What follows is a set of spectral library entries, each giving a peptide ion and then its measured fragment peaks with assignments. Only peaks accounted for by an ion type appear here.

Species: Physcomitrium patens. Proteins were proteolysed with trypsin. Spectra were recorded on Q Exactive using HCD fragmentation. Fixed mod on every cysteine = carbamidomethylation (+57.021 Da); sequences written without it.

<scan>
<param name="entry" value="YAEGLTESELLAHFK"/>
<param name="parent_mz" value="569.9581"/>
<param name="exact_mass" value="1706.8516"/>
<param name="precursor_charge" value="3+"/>
<mass>102.0555 110.0712 120.0808 129.1027 136.0756 185.1283 207.1125 209.1026 217.0826 235.1075 258.1082 294.1823 300.1555 322.1860 431.2400 502.2740 615.3630 728.4409 944.5141 1073.5560 1174.5962</mass>
<RelativeIntensity>14 6 9 5 100 5 44 5 7 17 10 6 6 7 8 11 13 7 17 7 11</RelativeIntensity>
<label>"immonium E" "immonium H" "immonium F" "y1-H2O" "immonium Y" "int. LA" "a2" "int. AH" "int. ES" "b2" "int. AEG" "y2" "int. EGL" "int. LAH" "y3" "y4" "y5" "y6" "y8" "y9" "y10"</label>
</scan>
Probability: 99%